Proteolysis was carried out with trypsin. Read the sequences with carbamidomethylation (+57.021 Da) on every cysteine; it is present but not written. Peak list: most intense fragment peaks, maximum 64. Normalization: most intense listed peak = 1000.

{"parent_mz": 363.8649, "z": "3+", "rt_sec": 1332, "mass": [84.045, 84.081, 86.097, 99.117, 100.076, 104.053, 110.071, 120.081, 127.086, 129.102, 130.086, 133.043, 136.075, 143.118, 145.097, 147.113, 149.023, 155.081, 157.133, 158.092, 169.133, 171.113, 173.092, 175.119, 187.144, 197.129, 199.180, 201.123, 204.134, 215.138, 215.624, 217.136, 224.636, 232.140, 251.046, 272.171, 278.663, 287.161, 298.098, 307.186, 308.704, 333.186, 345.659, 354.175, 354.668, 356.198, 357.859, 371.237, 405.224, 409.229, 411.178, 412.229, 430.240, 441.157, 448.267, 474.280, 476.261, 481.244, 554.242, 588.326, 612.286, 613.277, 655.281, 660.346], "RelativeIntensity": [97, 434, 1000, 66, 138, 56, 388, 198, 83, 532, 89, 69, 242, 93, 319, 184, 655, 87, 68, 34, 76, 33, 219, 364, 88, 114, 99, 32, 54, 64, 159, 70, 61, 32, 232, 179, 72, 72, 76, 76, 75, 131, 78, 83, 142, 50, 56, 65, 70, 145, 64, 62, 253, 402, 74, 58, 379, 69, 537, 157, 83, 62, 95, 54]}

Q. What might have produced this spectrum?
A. TRFAPSPTGR, probability 99%

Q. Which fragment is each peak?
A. 120.081 (immonium F); 158.092 (y1-NH3); 175.119 (y1); 215.624 (y4(2+)); 232.140 (y2); 287.161 (b5(2+)); 333.186 (y3); 357.859 (parent-H2O(3+)); 405.224 (b3); 412.229 (y4-H2O); 430.240 (y4); 448.267 (a4); 476.261 (b4); 660.346 (b6)

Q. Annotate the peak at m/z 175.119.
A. m/z 175.119 = y1; the last residue (R), charge 1+.

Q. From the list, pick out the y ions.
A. y1, y2, y3 and y4.